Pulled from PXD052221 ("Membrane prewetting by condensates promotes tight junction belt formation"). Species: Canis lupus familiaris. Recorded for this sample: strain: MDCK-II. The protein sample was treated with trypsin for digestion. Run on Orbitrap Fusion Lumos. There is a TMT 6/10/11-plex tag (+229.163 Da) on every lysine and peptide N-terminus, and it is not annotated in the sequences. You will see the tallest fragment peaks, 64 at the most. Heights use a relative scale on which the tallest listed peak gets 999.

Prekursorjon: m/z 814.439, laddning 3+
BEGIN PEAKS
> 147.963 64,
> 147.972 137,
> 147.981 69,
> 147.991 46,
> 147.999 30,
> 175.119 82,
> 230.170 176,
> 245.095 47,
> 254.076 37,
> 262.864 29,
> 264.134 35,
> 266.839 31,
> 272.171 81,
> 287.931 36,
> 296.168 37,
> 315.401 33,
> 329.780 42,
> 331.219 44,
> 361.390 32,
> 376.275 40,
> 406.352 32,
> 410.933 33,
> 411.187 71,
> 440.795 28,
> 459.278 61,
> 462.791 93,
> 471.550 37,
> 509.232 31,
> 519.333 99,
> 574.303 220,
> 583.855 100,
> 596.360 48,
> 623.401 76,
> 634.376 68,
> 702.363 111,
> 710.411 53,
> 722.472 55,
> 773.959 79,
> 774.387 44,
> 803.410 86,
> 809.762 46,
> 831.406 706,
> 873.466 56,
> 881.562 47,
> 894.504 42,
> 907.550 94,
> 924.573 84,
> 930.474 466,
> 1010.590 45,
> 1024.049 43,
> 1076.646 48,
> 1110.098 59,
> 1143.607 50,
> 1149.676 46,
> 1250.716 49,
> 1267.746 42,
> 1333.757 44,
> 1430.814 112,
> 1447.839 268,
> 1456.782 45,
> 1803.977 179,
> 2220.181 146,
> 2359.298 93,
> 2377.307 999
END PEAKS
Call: TQDQEVPM(ox)TELGQVVLRPR (near certain)
PTMs: oxidation on M8
Chemical formula: C101[13C]4H178N29[15N]O34S
Calculated monoisotopic mass: 2440.2947 Da
Share of listed intensity explained: 50%
Cleavages seen: 12 of 18
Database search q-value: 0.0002
Protein: KIAA1217 (KIAA1217, A0A8P0S9T5)
Observed mass: 2440.295 Da
What each peak is:
  831.406 b5
  930.474 b6
  1447.839 y13-CH4SO
  574.303 b3
  230.170 whole tag
  702.363 b4
  583.855 y10^2
  519.333 y9^2
  907.550 y8-NH3
  462.791 y8^2
  803.410 a5
  924.573 y8
  175.119 y1
  272.171 y2
  623.401 y5-NH3
  634.376 y11^2
  459.278 b2
  722.472 y6-NH3
  1250.716 y11-NH3
  245.095 internal-PM(ox)
  1149.676 y10-NH3
  331.219 b1
  1267.746 y11